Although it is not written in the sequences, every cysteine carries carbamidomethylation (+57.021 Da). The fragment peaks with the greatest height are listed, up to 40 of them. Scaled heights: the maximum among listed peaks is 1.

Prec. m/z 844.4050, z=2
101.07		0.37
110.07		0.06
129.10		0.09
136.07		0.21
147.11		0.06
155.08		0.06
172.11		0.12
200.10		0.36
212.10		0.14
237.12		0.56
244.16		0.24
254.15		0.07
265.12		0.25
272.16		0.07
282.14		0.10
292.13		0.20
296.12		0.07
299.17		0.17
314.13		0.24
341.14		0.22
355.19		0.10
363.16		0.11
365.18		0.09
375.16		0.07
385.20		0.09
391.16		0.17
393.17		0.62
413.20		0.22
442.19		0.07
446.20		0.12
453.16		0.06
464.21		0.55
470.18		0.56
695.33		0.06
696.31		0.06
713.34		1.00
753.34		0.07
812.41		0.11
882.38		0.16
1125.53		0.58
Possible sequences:
1. TYQAVPSEVPNEEPK, probability 99%
Mods: none
Elemental formula: C74H114N18O27
Calculated mass: 1686.8101 Da
Error: -8.7 ppm
Share of listed intensity explained: 88%
Bond coverage: 8 of 14
Species: Homo sapiens
Fragment ions: 101.07 -> imm Q; 129.10 -> y1-H2O+; 136.07 -> imm Y; 147.11 -> y1+; 172.11 -> int(QA-CO); 200.10 -> int(QA); 212.10 -> int(PN); 237.12 -> a2+; 244.16 -> y2+; 265.12 -> b2+; 292.13 -> int(YQ); 296.12 -> int(PSE-H2O); 299.17 -> int(QAV); 314.13 -> int(PSE); 341.14 -> int(PNE); 355.19 -> y3-H2O+; 363.16 -> int(YQA); 365.18 -> a3+; 375.16 -> b3-H2O+; 393.17 -> b3+; 413.20 -> int(VPSE); 446.20 -> b4-H2O+; 464.21 -> b4+; 470.18 -> int(PNEE); 695.33 -> y6-H2O+; 696.31 -> y6-NH3+; 713.34 -> y6+; 812.41 -> y7+; 1125.53 -> y10+

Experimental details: Sample origin: Homo sapiens. Sample conditions: clinical group: histologically normal; time: adult; material: monocytes; extract: basic reversed-phase peptide fractionation; method: basic reversed-phase fractionation, LTQ Orbitrap Velos; fraction: 11. Fragmentation = HCD.